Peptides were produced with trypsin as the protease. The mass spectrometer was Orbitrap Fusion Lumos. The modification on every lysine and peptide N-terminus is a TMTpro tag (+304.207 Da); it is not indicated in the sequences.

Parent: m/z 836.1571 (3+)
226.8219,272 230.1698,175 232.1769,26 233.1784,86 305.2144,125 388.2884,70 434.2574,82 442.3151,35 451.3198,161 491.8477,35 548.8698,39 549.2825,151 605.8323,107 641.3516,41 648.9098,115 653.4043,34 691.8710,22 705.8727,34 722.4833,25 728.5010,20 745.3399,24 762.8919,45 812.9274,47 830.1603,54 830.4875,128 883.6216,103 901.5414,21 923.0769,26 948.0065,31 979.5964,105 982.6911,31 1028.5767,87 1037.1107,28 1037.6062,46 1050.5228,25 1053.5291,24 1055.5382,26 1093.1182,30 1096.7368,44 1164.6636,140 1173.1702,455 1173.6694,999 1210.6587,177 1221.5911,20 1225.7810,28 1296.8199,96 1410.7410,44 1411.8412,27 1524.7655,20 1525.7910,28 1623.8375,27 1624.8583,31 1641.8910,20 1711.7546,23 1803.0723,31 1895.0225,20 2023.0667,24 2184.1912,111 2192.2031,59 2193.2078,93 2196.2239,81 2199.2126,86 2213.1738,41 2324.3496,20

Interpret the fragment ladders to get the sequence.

Since the precursor at m/z 836.1571 has charge 3+, its neutral mass is 2505.449 Da.

y ions: C-terminus first, starting mass water plus a proton (19.018):
y1 451.3198: +432.3020 = K(+304.21)
y2 883.6216: +432.3018 = K(+304.21)
y3 982.6911: +99.0695 = V
y4 1096.7368: +114.0457 = N
y5 1225.7810: +129.0442 = E
y6 1296.8199: +71.0389 = A
y7 1411.8412: +115.0213 = D
Interval from the last y ion to the full peptide (MH+): 1094.62 = a gap of unknown composition

b-ion series, N-terminus onward, starting at 1.007 (a proton):
b1 434.2574: +433.2501 = E with the terminal +304.21
b2 549.2825: +115.0251 = D
b 1210.6587: +661.3762 = a gap of unknown composition
b 1410.7410: +200.0823 = a mass that would fit A + E
b 1524.7655: +114.0245 = N
b 1623.8375: +99.0720 = V
From the end of the b ladder to the whole peptide (MH+, less water): 864.61 = a gap consistent with K(+304.21) + K(+304.21)

The complement of y 1411.8412 lies 546.34 from b 549.2825: a mass that would fit K(+304.21) + N

These steps get as far as ED(546.34 Da)DAENVKK, leaving the gaps open.

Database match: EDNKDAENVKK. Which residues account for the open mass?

Gap 546.34 -> NK[+304.2071] (546.345)
Peptide mass: 2505.454 Da (calculated).

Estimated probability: 0.99
What each peak is:
intact tag: 305.2144
b1: 434.2574
y2^2+: 442.3151
y1: 451.3198
y3^2+: 491.8477
y4^2+: 548.8698
b2: 549.2825
b5^2+: 605.8323
b6^2+: 641.3516
y6^2+: 648.9098
y9^3+: 653.4043
b7^2+: 705.8727
b8^2+: 762.8919
p-18^3+: 830.1603
p-17^3+: 830.4875
y2: 883.6216
y9^2+: 979.5964
y3: 982.6911
b10^2+: 1028.5767
y10^2+: 1037.1107
y10^2+ isotope: 1037.6062
y4: 1096.7368
b5: 1210.6587
y5: 1225.7810
y6: 1296.8199
b7: 1410.7410
y7: 1411.8412
b8: 1524.7655
b9: 1623.8375